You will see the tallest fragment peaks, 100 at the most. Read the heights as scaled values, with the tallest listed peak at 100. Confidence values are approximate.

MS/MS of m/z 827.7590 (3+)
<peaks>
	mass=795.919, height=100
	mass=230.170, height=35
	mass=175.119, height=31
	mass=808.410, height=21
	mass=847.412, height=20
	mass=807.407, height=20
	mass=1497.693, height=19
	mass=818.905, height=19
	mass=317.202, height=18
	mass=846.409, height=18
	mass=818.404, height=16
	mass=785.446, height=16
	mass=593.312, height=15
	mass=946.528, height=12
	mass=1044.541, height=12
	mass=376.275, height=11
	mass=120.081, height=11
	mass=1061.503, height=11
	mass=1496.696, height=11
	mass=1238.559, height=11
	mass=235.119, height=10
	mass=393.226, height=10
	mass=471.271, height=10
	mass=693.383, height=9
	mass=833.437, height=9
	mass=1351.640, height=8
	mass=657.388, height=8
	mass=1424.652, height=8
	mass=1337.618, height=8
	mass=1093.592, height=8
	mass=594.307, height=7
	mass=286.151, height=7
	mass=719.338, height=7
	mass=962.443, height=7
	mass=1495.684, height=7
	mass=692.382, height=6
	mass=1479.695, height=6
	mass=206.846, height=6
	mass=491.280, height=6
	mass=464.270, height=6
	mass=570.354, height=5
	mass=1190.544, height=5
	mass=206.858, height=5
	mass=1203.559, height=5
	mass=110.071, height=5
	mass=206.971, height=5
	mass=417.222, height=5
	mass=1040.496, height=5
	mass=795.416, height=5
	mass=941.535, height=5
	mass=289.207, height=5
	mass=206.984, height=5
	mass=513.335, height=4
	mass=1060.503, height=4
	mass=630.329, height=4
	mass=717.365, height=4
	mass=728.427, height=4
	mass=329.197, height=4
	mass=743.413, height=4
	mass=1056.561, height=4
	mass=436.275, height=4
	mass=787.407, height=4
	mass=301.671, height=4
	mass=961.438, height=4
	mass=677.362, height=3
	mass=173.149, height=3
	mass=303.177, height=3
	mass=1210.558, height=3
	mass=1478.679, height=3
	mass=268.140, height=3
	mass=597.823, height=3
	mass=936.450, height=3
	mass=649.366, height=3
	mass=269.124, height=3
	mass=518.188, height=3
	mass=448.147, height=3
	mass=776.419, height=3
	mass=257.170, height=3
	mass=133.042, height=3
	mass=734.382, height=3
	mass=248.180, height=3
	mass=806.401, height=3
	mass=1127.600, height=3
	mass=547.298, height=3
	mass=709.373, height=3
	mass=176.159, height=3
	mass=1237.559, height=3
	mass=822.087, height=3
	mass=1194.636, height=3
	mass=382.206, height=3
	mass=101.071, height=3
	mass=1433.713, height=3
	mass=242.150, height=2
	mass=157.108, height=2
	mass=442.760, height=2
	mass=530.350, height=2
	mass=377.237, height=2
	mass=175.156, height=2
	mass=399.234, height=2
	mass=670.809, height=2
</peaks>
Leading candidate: (+229.16)-MTTVNGLFTC(+57.02)ADGVGASGHK(+229.16) (very high)
Modified residues: a TMT 6/10/11-plex tag on the N-terminus, carbamidomethylation on C10 and a TMT 6/10/11-plex tag on K20
Molecular formula: C100[13C]8H175N27[15N]2O33S2
Monoisotopic mass: 2480.2558 Da
Matched intensity: 23%
Protein match: Adenylyl-sulfate reductase subunit alpha (DQK91_00230, A0A6P1ZPA3)
Residues whose order the peaks leave open: M1-N5
Fragment annotation: y1 at 376.275; y2 at 513.335; y2²⁺ at 257.170; y3 at 570.354; y4 at 657.388; y4²⁺ at 329.197; y5 at 728.427; y6 at 785.446; y6²⁺ at 393.226; y7²⁺ at 442.760; y8 at 941.535; y8²⁺ at 471.271; y9 at 1056.561; y10 at 1127.600; b5 at 776.419; b6 at 833.437; b7 at 946.528; b8 at 1093.592; b9 at 1194.636; prec-NH3³⁺ at 822.087; immonium H at 110.071; immonium F at 120.081; immonium C(cam) at 133.042; tag ion at 230.170

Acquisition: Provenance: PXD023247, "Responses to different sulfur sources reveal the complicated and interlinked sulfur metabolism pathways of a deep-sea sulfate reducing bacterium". Sample source (organism): Oceanidesulfovibrio marinus. Digestion enzyme: trypsin. Data were collected with HCD fragmentation on Q Exactive Plus.